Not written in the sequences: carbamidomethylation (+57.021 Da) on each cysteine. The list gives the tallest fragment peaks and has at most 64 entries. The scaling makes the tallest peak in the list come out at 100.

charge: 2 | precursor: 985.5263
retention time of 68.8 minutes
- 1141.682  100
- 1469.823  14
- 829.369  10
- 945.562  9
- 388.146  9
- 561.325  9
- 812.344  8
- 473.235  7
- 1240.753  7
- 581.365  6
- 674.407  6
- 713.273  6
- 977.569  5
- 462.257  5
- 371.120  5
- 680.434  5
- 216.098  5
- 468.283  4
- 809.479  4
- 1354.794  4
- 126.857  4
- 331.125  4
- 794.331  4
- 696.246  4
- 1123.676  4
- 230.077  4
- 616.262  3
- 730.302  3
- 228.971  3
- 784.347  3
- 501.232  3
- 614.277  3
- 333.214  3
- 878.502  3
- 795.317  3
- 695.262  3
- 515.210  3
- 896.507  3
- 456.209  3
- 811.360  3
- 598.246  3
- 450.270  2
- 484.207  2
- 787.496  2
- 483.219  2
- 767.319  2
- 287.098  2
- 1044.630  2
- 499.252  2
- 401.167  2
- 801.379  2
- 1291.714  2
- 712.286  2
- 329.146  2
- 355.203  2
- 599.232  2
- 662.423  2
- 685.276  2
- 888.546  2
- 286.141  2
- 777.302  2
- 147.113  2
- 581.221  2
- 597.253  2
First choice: unassigned

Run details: Sample conditions: organism: Metallosphaera javensis; material: whole cells; treatment: none (host monoculture). The protease here was trypsin. MS/MS on Orbitrap Exploris 480, fragmentation by HCD.